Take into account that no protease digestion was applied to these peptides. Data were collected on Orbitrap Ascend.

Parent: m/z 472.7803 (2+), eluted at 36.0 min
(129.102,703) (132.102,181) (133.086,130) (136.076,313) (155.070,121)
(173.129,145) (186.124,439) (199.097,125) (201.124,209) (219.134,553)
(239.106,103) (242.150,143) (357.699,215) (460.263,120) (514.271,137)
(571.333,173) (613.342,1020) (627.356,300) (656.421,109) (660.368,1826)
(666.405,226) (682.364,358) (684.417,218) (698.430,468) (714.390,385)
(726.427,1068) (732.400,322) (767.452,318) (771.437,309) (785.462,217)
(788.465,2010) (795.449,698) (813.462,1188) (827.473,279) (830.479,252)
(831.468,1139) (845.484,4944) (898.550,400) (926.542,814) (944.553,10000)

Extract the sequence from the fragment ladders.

A neutral mass of 943.546 Da follows from the precursor at m/z 472.7803 with charge 2+.

y ladder, starting at 19.018 for water plus a proton, read from the C-terminus:
y1 132.102: +113.084 = L/I
y2 219.134: +87.032 = S
y ion 660.368: +441.234 = a gap, not read here
y ion 788.465: +128.097 = K
y ion 845.484: +57.019 = G
Remainder from the last y ion to MH+: 99.07 = V

Here is the b series, read from the N-terminus and starting from a proton (1.007):
b ion 613.342: +612.335 = a gap, not read here
b ion 726.427: +113.085 = L/I
b ion 813.462: +87.035 = S
Final b -> MH+ less water: 113.08 = L/I

Given the precursor mass, the b ion at 613.342 and the y ion at 660.368 break bonds that are 328.15 apart: a gap, not read here

Sequence with mass gaps: VGK[gap 328.15]LSL. L = Leu or Ile.

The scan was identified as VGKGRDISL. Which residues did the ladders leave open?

GRD weighs 328.150, for the gap of 328.15.
Its calculated mass is 943.545 Da, and the precursor gives 943.546.

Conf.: high, 99%
Identified fragments:
132.102,y1+
219.134,y2+
660.368,y6+
788.465,y7+
845.484,y8+
613.342,b6+
726.427,b7+
813.462,b8+
201.124,y2-H2O+
771.437,y7-NH3+
827.473,y8-H2O+
795.449,b8-H2O+
129.102,a2+
698.430,a7+
785.462,a8+
944.553,parent+
186.124,internal GK